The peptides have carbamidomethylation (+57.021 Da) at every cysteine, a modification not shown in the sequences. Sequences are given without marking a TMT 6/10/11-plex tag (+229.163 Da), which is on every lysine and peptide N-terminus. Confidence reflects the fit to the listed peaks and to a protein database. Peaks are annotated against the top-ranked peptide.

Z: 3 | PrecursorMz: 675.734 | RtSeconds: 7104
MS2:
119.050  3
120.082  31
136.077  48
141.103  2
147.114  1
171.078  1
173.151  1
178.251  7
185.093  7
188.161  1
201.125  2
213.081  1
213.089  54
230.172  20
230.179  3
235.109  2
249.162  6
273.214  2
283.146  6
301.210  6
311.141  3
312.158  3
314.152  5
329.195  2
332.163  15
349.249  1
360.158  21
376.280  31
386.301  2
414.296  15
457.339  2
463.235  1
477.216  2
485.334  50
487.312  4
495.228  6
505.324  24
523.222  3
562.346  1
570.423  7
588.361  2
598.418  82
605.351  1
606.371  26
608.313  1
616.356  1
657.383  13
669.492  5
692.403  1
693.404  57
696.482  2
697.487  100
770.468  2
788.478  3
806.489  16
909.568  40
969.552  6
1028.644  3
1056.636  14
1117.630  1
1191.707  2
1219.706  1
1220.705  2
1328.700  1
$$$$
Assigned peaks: 376.28 [y_1 +K] | 505.32 [y_2 +E] | 606.37 [y_3 +T] | 693.40 [y_4 +S] | 806.49 [y_5 +L] | 969.55 [y_6 +Y] | 1328.70 [y_9 +PDF] | 301.21 [b_1 +A] | 414.30 [b_2 +L] | 485.33 [b_3 +A] | 598.42 [b_4 +I] | 697.49 [b_5 +V] | 909.57 [b_7 +PD] | 1056.64 [b_8 +F] | 1219.71 [b_9 +Y] | 487.31 [y_2-H2O] | 588.36 [y_3-H2O] | 788.48 [y_5-H2O] | 273.21 [a_1] | 386.30 [a_2] | 457.34 [a_3] | 570.42 [a_4] | 669.49 [a_5] | 1028.64 [a_8] | 1191.71 [a_9] | 185.09 [int(PD-CO)] | 201.13 [int(LS)] | 213.09 [int(PD)] | 283.15 [int(FY-CO)] | 311.14 [int(FY)] | 312.16 [int(VPD)] | 360.16 [int(PDF)] | 523.22 [int(PDFY)] | 120.08 [imm(F)] | 136.08 [imm(Y)] | 230.17 [whole tag]
Likeliest peptide: ALAIVPDFYLSTEK
Certainty: 0.99
Lower-ranked matches: nothing close
PTMs: only the fixed ones; Molecular formula: C90[13C]8H155N17[15N]2O26; Monoisotopic mass: 2024.1600 Da; Share of listed intensity explained: 89%; Cleavages seen: 12 of 13; Protein match: Homoserine kinase (thrB, B8FU92); Protein positions: 162-175; Protein's organism: Desulfitobacterium hafniense; Peptide ends: one end was not made by the enzyme

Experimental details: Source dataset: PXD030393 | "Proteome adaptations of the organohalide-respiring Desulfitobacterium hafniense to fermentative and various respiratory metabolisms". The sample under study is from Desulfitobacterium hafniense DCB-2. Sample details: strain: DCB-2; material: cells; extract: OFF-Gel peptide fraction; fraction: 02. Enzyme: trypsin. MS2 spectra: HCD, acquired on Orbitrap Fusion Lumos.